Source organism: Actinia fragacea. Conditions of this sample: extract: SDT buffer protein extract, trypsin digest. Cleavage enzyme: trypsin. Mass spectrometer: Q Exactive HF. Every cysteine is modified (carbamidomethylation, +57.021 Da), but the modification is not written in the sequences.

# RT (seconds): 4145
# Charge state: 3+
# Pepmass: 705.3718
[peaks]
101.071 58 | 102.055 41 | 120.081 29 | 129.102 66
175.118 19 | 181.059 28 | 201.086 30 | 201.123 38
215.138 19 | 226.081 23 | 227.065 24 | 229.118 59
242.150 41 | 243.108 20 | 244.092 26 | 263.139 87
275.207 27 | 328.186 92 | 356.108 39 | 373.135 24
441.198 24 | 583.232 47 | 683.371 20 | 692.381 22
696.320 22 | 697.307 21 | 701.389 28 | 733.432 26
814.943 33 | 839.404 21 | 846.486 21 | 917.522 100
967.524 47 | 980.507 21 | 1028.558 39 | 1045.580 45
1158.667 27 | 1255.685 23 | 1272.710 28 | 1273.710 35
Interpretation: QDEIDIQNLQAELESLKK (99%)
Chemical formula: C90H152N24O34 | Calculated monoisotopic mass: 2113.0903 Da | Error: +1.6 ppm | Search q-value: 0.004 | From protein: Major antigen-like (LOC116302483, A0A6P8IMP2) | Protein positions: 2745-2762 | Precursor neutral mass: 2113.094 Da
Explained peaks:
917.522 → y8
129.102 → y1-H2O
229.118 → internal ID
101.071 → a1
583.232 → b5-H2O
1045.580 → y9
242.150 → internal IQ
102.055 → immonium E
1028.558 → y9-NH3
356.108 → b3-NH3
201.123 → internal SL
1273.710 → y11 isotope
814.943 → y14++
201.086 → internal AE
1272.710 → y11
1158.667 → y10
275.207 → y2
244.092 → b2
227.065 → b2-NH3
373.135 → b3
226.081 → b2-H2O
1255.685 → y11-NH3
696.320 → b6-H2O
692.381 → y12-NH3++
846.486 → y7
697.307 → b6-NH3
243.108 → internal QN